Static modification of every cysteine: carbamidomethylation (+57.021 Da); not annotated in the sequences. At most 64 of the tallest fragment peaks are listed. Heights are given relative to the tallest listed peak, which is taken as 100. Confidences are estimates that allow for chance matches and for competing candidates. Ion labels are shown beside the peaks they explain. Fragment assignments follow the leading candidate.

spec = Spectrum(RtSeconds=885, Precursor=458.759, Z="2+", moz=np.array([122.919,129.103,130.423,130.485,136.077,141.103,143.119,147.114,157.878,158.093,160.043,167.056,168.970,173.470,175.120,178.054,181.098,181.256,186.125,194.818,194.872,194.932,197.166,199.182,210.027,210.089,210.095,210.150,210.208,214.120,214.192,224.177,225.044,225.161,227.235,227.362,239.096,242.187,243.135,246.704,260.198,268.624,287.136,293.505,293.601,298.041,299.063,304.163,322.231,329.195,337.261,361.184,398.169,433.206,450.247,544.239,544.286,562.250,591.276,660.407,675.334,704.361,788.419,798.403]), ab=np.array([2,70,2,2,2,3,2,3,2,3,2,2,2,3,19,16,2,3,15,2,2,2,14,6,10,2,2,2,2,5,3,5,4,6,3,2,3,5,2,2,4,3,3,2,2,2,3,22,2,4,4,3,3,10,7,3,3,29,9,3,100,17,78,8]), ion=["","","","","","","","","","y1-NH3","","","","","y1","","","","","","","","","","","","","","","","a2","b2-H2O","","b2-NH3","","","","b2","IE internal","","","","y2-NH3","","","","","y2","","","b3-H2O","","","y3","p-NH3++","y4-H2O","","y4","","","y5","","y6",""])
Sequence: KLIEEER
Match probability: 0.99
Competing matches: none
Mods: none | Elemental formula: C39H69N11O14 | Calculated monoisotopic mass: 915.5025 Da | Backbone bonds with an ion: 6 of 6 | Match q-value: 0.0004

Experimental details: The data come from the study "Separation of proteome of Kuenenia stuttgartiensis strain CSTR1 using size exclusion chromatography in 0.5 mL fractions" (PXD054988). The sample under study is from Candidatus Kuenenia stuttgartensis. Cell extract of the anammox bacterium Kuenenia stuttgartiensis strain CSTR1 was separated by size exclusion chromatography into 0.5 mL fractions. Each fraction and the crude extract were analysed by shotgun proteomics to map protein elution profiles. Enzyme used for proteolysis: trypsin. Mass spectrometer Orbitrap Fusion, fragmentation HCD.